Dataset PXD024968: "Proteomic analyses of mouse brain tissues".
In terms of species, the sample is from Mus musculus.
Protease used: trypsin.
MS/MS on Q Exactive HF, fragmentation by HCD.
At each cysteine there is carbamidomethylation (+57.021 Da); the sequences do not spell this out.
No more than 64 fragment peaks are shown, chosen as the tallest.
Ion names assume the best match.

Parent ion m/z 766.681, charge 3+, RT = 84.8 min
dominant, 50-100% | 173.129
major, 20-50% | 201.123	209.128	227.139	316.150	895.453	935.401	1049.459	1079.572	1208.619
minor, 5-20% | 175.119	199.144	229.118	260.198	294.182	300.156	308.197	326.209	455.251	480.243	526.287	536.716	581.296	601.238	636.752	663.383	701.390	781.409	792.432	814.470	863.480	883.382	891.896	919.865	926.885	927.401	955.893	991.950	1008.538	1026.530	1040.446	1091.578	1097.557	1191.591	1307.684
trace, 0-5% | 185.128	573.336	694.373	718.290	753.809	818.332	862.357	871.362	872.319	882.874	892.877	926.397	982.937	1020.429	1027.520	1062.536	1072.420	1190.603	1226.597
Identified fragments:
* 260.198 = y2 +LK
* 663.383 = y5 +FQQ
* 792.432 = y6 +E
* 1026.530 = y8 +YA
* 1097.557 = y9 +A
* 1226.597 = y10 +E
* 891.896 = y15^2+
* 935.401 = y16^2+ +S
* 991.950 = y17^2+ +L
* 1049.459 = y18^2+ +D
* 201.123 = b2 +SL
* 316.150 = b3 +D
* 1072.420 = b10
* 1079.572 = y9-H2O
* 882.874 = y15-H2O^2+
* 883.382 = y15-NH3^2+
* 926.397 = y16-H2O^2+
* 926.885 = y16-NH3^2+
* 982.937 = y17-H2O^2+
* 1040.446 = y18-H2O^2+
* 173.129 = a2
* 229.118 = internal-LD
Leading candidate: SLDLSGQAFDEAYAEFQQLK and a calcium ion in place of two protons (+37.947 Da), position not fixed by the fragments
Confidence in the match: highly likely, 90%
Source protein: Myomesin 2 (Myom2, Q14BI5)
Protein positions: 1315-1334
Species: Mus musculus
Measured neutral mass: 2297.021 Da